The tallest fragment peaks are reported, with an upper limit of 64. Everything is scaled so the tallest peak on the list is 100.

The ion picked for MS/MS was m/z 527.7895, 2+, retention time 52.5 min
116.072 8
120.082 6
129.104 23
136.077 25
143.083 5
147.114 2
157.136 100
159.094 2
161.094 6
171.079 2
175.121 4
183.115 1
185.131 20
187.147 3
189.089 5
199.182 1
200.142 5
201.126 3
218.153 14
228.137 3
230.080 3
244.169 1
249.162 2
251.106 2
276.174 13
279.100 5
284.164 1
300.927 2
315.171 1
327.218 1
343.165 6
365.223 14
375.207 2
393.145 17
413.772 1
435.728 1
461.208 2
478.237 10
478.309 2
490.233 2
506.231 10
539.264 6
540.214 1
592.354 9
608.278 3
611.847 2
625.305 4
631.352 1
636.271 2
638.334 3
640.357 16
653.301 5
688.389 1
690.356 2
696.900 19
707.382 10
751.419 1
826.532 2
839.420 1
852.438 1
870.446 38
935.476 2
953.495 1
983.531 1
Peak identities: 120.08 imm. F, 136.08 imm. Y, 157.14 a2, 185.13 b2, 200.14 y2-H2O, 201.13 y2-NH3, 218.15 y2, 228.14 internal NI, 230.08 internal DN, 251.11 internal YD-CO, 276.17 internal FK, 279.10 internal YD, 343.17 internal DNI, 365.22 y3, 375.21 internal NIF, 393.15 internal YDN, 435.73 y7^2, 478.31 y4, 490.23 internal DNIF, 506.23 internal IYDN, 592.35 y5, 690.36 b6, 707.38 y6, 852.44 y7-H2O, 870.45 y7, 983.53 y8
Interpretation: AIYDNIFKA
Confidence: almost certain, 99%
Chemical formula: C50H75N11O14 | Calculated mass: 1053.5495 Da | Precursor error: +14.2 ppm | Backbone bonds with an ion: 7 of 8 | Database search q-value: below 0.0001 | Precursor neutral mass: 1053.564 Da | Order taken from the database: K8-A9

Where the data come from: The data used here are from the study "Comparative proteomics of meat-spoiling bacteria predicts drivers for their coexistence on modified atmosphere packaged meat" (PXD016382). The sample: material: bacterial cells; medium: meat simulation medium; time: exponential growth phase. The enzyme used for digestion was trypsin. Fragmentation was carried out by HCD, with Q Exactive HF-X as the instrument.